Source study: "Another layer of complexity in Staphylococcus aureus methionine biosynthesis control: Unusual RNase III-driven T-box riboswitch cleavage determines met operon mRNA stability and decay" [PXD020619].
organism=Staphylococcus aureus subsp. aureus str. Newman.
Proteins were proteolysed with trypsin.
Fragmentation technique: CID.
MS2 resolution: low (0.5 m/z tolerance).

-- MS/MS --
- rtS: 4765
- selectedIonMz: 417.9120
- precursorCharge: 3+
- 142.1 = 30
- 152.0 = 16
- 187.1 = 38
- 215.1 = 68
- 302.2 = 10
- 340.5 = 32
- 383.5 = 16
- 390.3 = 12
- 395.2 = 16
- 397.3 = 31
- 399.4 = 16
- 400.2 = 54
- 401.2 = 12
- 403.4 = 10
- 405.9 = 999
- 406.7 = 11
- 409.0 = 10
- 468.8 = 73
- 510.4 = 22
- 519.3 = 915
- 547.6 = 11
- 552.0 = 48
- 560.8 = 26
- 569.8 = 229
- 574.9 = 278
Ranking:
#1 LTTFLEHALAK[Label:13C(6)15N(2)] [99%]
Elemental formula: C52[13C]6H94N12[15N]2O16 | Matched intensity: 46% | From protein: HPr kinase/phosphorylase (hprK, A6QF68) | Protein positions: 121-131 | Order taken from the database: F4-K11
Explained peaks: a2 187.1, b2 215.1, y8++ 468.8, y9-H2O++ 510.4, y9++ 519.3, y10-H2O++ 560.8, y10++ 569.8